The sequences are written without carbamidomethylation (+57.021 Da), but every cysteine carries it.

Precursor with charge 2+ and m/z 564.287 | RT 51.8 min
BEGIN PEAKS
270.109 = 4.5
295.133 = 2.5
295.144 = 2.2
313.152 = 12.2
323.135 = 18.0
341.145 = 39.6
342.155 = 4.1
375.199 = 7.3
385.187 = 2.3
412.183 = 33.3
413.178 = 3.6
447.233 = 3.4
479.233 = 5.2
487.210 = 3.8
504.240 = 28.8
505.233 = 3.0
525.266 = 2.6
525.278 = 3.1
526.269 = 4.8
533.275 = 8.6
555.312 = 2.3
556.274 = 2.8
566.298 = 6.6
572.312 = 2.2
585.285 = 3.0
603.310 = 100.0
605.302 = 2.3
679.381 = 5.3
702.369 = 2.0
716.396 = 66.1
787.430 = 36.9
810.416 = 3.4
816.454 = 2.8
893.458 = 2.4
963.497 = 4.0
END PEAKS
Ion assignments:
* 375.199 = y3+ +EAR
* 504.240 = y4+ +E
* 603.310 = y5+ +V
* 716.396 = y6+ +I
* 787.430 = y7+ +A
* 270.109 = b3+ +[Gln->pyro-Glu]-QAS
* 341.145 = b4+ +A
* 412.183 = b5+ +A
* 525.266 = b6+ +I
* 487.210 = y4-NH3+
* 323.135 = b4-H2O+
* 313.152 = a4+
Peptide call: [Gln->pyro-Glu]-QASAAIVEEAR
Estimated confidence: 0.99
Modified residues: cyclisation to pyroglutamate on the N-terminus; Elemental formula: C47H78N14O18; Matched intensity: 81%; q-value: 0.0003; Stretches of unproven order: Q1-S3, E9-R11

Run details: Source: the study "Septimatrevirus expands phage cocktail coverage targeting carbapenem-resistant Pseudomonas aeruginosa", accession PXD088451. Digestion: trypsin. Tandem mass spectra were obtained on timsTOF HT.